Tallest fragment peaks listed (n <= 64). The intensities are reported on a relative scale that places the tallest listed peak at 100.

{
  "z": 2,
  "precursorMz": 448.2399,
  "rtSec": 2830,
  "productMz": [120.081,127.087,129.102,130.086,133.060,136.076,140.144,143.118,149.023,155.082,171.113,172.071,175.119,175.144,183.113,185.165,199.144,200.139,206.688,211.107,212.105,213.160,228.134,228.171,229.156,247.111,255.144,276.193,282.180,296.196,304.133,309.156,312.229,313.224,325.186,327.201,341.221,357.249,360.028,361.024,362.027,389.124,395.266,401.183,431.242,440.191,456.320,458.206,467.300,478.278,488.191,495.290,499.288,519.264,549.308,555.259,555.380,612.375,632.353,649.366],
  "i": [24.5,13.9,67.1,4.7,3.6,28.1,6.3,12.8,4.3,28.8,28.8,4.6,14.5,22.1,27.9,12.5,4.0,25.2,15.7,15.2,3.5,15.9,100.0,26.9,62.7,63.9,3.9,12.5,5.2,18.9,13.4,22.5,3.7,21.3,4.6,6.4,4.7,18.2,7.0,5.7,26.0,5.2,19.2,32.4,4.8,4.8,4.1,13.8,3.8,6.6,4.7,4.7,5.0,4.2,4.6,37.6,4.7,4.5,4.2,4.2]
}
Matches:
* LGGLPGPGPM: secure
Precursor error: +2.1 ppm | Intensity explained: 40% | Bonds covered: 7 of 9 | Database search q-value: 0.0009 | Protein match: Decreased expression in renal and prostate cancer protein (DERPC, P0CG12) | Species: Homo sapiens | Specificity: one end was not made by the enzyme
Annotated peaks: [(247.111, "y2"), (304.133, "y3"), (401.183, "y4"), (458.206, "y5"), (555.259, "y6"), (171.113, "b2"), (228.134, "b3"), (341.221, "b4"), (495.290, "b6"), (649.366, "b8"), (143.118, "a2"), (200.139, "a3"), (313.224, "a4"), (467.300, "a6"), (309.156, "internal PGPG"), (325.186, "internal GGLP")]

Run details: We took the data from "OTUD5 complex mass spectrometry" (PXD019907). The sample was taken from Homo sapiens. Recorded for this sample: strain: Hep3B; material: nuclear extract; genotype: stable Flag-OTUD5 overexpression; treatment: bait: Flag-OTUD5; medium: DMEM with 10% FBS; extract: anti-Flag M2 immunoprecipitation. Protein digestion was performed with trypsin. Mass spectrometer Q Exactive HF, fragmentation HCD.